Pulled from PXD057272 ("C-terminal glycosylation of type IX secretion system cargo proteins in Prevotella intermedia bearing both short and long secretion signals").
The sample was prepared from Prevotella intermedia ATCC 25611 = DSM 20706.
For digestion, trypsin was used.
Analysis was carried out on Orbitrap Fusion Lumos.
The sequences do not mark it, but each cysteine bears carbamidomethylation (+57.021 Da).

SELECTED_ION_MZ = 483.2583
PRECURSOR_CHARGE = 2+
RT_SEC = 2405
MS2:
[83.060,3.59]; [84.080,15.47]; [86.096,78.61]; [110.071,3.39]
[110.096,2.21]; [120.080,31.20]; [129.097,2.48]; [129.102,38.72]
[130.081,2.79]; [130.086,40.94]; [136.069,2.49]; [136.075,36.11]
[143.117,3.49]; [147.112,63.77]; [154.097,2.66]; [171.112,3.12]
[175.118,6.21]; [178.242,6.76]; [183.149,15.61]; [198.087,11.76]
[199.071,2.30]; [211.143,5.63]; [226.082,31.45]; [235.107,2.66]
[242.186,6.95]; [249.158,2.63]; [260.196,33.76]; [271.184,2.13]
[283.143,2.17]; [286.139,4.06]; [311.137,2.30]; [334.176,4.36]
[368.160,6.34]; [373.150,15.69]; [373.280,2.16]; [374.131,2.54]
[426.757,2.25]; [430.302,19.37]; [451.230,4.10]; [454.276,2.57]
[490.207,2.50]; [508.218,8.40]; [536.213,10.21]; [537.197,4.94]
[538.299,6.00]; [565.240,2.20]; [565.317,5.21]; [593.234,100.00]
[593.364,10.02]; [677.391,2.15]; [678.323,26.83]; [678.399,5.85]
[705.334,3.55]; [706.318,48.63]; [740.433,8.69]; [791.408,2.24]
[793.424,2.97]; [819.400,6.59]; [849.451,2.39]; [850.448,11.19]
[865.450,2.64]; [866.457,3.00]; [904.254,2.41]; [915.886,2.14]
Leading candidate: QD[Dehydrated]FYGILK [0.90]
Formula: C47H68N10O12; Theoretical neutral mass: 964.5018 Da; Precursor error: +0.2 ppm; Matched intensity: 83%; Bond coverage: 6 of 7; Measured neutral mass: 964.502 Da
Peak labels: {"y1+": 147.112, "y2+": 260.196, "y3+": 373.280, "y4+": 430.302, "y5+": 593.364, "y6+": 740.433, "b2+": 226.082, "b3+": 373.150, "b4+": 536.213, "b5+": 593.234, "b6+": 706.318, "b7+": 819.400, "y1-H2O+": 129.102, "y1-NH3+": 130.086, "y2-H2O+": 242.186, "a2+": 198.087, "a4+": 508.218, "a5+": 565.240, "a6+": 678.323, "a7+": 791.408, "GI-CO internal": 143.117, "GI internal": 171.112, "FY-CO internal": 283.143, "FY internal": 311.137, "YGI internal": 334.176, "FYG internal": 368.160, "imm(K-NH3)": 84.080, "imm(L/I)": 86.096, "imm(F)": 120.080, "imm(Y)": 136.075}